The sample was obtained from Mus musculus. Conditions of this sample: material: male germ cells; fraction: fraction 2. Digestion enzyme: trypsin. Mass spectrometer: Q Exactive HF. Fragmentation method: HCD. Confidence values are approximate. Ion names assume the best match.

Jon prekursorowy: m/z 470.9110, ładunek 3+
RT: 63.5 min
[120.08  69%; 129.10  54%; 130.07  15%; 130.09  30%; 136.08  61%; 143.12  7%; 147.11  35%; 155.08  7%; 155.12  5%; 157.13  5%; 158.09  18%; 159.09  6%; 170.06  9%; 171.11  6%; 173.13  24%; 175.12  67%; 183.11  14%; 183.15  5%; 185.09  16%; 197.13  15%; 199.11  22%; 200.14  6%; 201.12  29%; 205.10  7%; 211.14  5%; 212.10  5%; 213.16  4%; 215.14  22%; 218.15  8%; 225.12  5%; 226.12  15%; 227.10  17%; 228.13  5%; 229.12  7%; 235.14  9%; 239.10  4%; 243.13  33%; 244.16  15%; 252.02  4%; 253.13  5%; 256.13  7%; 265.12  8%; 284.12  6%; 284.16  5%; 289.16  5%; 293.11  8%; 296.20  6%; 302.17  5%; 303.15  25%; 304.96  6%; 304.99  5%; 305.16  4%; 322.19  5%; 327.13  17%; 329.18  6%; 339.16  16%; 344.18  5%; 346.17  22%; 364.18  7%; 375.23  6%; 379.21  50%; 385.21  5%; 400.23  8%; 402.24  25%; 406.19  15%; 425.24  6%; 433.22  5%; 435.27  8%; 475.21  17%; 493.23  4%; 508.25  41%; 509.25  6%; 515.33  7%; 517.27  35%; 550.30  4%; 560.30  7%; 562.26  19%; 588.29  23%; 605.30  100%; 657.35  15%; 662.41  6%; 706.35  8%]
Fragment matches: 120.08 imm. F, 136.08 imm. Y, 158.09 y(1)-NH3, 171.11 int TP-CO, 173.13 int VT-CO, 175.12 y(1), 183.11 int VT-H2O, 199.11 int TP, 201.12 int VT, 205.10 int GF, 215.14 a(2), 225.12 b(2)-H2O, 227.10 int PE, 243.13 b(2), 265.12 int EY-CO, 284.12 int PEG, 284.16 int TVT-H2O, 293.11 int EY, 302.17 int TVT, 303.15 y(5)(2+), 305.16 y(2)-NH3, 322.19 y(2), 346.17 int YVT-H2O, 364.18 int YVT, 379.21 y(3), 406.19 b(3), 433.22 y(11)(3+), 493.23 int EYVT, 508.25 y(4), 605.30 y(5), 706.35 y(6)
Top candidate: IEYVTVTPEGFR
How sure: 0.99
Mods: none | Monoisotopic mass: 1409.7191 Da | Intensity explained: 56% | Bond coverage: 9 of 11 | Measured neutral mass: 1409.711 Da | Order not fixed by the main ion series: V4-V6